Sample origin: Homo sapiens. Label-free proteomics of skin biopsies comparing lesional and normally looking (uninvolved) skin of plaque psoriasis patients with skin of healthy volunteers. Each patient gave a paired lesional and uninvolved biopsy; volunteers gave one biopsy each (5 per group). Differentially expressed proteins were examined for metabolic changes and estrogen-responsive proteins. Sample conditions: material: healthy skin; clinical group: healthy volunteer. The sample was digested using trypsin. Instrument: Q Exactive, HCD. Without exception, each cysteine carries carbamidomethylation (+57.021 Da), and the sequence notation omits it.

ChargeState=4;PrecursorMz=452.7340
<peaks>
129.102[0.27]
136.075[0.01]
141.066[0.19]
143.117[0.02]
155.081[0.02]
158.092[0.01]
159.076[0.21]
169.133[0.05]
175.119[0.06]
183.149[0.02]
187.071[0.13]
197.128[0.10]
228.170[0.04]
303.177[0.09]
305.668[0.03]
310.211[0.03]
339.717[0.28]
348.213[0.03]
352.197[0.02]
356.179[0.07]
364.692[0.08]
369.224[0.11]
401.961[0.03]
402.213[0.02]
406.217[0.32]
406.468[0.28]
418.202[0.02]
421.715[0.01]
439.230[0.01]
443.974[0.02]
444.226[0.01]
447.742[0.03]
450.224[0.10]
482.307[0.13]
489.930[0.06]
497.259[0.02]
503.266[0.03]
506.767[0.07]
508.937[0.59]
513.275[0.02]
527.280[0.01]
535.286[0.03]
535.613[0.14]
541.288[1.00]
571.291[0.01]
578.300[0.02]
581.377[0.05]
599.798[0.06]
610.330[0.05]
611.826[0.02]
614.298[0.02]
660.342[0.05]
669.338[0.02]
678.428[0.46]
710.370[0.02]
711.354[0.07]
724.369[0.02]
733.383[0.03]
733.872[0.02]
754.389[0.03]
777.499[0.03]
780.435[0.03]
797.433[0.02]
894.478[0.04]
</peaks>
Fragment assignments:
  175.119 y1 +R
  303.177 y3 +GA
  418.202 y4 +D
  364.692 y7(2+) +PGR
  421.715 y8(2+) +N
  450.224 y9(2+) +G
  506.767 y10(2+) +I
  571.291 y11(2+) +E
  599.798 y12(2+) +G
  489.930 y14(3+) +LR
  508.937 y15(3+) +G
  541.288 y16(3+) +P
  406.217 y16(4+)
  187.071 b2 +GE
  610.330 b6
  305.668 b6(2+)
  158.092 y1-NH3
  614.298 y6-NH3
  710.370 y7-H2O
  711.354 y7-NH3
  356.179 y7-NH3(2+)
  669.338 y13-NH3(2+)
  754.389 y15-NH3(2+)
  159.076 a2
  155.081 int PG
  406.468 y16(4+)+i
Interpretation: GEPGLRGEIGNPGRDGAR (prob. 99%)
PTMs: none
Molecular formula: C73H122N28O26
Share of listed intensity explained: 58%
Backbone bonds with an ion: 12 of 17
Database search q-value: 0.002
From protein: Collagen alpha-2(I) chain (COL1A2, P08123)
Taxon: Homo sapiens
Stretches of unproven order: G1-E2, L5-R6, P12-R14, G16-A17
Further peaks fit a co-eluting peptide: KVPVIPPR, charge 2, m/z 453.30; its peaks: b2 228.170, y3 369.224, y4 482.307, y5 581.377, y6 678.428, y7 777.499